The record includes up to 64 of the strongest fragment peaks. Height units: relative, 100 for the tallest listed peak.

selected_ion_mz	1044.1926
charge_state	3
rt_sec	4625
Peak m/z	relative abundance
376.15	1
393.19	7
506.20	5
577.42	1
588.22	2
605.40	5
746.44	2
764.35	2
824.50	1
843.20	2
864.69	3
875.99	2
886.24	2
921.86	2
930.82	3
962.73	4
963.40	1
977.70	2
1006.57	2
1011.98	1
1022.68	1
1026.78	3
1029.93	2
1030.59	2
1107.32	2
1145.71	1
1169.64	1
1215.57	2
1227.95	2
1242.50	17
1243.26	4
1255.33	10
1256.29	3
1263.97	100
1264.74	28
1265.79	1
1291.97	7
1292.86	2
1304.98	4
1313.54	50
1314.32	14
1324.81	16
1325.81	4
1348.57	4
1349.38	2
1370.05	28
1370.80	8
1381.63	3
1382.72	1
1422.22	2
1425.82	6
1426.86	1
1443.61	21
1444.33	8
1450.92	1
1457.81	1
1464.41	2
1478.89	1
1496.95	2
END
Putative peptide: NMFIVPTDEELANFKPDFVVYNASK(+43.01)AK [low]
Observed mass: 3129.556 Da
Fragment assignments:
y12	1381.63
y19^2+	1107.32
y22^2+ +PTD	1263.97
y23^2+ +V	1313.54
y24^2+ +I	1370.05
y25^2+ +F	1443.61
y25^3+	962.73
b3 +NMF	393.19
b4 +I	506.20
b5 +V	605.40
y13-H2O^2+	746.44
b9-NH3	1030.59
y12 iso1	1382.72

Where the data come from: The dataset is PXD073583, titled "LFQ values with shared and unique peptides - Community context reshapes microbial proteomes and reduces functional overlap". The sample: medium: YCFA medium. The digesting enzyme was trypsin. The method of fragmentation was CID. MS2 resolution: low (0.5 m/z tolerance).